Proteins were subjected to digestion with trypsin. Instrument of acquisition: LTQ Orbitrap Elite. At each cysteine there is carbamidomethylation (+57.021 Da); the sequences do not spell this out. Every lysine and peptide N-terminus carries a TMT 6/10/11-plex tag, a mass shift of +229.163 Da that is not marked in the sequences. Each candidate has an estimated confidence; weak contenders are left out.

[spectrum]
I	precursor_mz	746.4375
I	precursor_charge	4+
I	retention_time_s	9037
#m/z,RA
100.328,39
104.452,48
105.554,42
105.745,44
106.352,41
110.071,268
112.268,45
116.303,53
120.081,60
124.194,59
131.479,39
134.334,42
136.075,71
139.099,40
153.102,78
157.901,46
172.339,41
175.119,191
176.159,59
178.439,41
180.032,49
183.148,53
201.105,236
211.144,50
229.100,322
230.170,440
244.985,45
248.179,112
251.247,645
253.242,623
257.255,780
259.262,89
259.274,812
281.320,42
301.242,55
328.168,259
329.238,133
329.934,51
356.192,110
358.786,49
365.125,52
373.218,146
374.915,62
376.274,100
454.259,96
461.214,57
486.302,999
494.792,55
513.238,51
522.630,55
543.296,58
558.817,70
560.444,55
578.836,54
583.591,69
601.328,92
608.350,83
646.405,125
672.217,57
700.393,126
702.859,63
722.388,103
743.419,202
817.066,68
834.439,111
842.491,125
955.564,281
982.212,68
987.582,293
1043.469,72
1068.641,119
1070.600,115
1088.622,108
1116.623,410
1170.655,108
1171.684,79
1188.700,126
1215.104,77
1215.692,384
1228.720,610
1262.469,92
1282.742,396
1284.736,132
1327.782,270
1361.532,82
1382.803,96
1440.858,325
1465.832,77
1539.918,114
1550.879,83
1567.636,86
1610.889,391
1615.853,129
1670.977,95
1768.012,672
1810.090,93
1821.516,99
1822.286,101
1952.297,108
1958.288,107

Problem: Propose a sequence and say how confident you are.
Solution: VKDADEVPMVLVGNKVDLPTR (0.99)

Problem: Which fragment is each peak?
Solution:
486.302: y4
1768.012: y14
1228.720: y9
230.170: intact tag
1116.623: b6
1215.692: b7
1440.858: y11
987.582: b5
1327.782: y10
328.168: internal VPM
175.119: y1
373.218: y3
329.238: b1
700.393: y6
1539.918: y12
356.192: y3-NH3
722.388: b9²⁺
1670.977: y13
601.328: y5
608.350: b7²⁺
1171.684: y8
558.817: b6²⁺
301.242: a1

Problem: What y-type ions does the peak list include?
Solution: y1, y3, y4, y5, y6, y8, y9, y10, y11, y12, y13 and y14.

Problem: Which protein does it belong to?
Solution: small monomeric GTPase (MGAL_10B027263, A0A8B6DDK2), residues 103 to 123 (other genes whose proteins hold it: 1).

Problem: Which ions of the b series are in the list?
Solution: b1, b5, b6, b7 and b9.